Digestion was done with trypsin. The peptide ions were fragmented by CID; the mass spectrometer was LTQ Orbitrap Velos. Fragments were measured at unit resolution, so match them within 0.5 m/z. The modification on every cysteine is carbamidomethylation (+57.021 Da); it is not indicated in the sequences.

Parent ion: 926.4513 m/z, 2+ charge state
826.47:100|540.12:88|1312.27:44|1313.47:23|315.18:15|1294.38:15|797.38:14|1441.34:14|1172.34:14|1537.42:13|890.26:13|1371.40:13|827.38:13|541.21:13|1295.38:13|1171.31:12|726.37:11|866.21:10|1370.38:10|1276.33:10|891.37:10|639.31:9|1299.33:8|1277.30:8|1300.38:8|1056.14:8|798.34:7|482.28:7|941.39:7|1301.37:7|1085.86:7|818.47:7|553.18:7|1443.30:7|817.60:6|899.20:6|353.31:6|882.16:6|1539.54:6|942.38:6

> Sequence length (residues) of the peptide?
19 residues long.

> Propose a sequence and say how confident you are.
AEPIAAQDDGSASVPQPAK (firm, 99%)

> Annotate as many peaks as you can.
mz,ion
315.18,y3+
482.28,b5+
540.12,y5+
541.21,y5+ isotope
553.18,b6+
639.31,y6+
726.37,y7+
797.38,y8+
798.34,y8+ isotope
826.47,y17++
866.21,y9-H2O+
941.39,y10+
1056.14,y11+
1171.31,y12+
1294.38,b14-H2O+
1299.33,y13+
1300.38,y13+ isotope
1312.27,b14+
1313.47,b14+ isotope
1370.38,y14+
1441.34,y15+
1537.42,b16+